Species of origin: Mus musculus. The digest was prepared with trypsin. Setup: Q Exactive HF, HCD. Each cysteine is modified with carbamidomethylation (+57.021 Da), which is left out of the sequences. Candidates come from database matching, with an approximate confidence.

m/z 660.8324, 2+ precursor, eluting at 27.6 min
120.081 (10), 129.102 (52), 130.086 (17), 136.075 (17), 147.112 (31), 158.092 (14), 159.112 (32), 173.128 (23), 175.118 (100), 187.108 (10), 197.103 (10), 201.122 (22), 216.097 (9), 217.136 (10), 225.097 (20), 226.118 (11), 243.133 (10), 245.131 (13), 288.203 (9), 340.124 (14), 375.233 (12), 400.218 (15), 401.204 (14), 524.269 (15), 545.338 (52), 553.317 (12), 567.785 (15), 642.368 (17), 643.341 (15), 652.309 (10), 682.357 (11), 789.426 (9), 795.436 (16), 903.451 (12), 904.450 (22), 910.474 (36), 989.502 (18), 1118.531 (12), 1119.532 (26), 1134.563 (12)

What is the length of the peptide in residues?
It has 11 residues.

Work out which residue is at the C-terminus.
Arginine (R).

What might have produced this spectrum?
SVSHDLEQLHR [0.99]

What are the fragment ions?
175.12 y1
553.32 y4
682.36 y5
795.44 y6
910.47 y7
524.27 y8²⁺
1134.56 y9
567.79 y9²⁺
187.11 b2
158.09 y1-NH3
159.11 a2
340.12 internal SHD

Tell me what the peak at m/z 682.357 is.
The m/z 682.357 peak is y5, meaning the last 5 residues (EQLHR), charge 1+.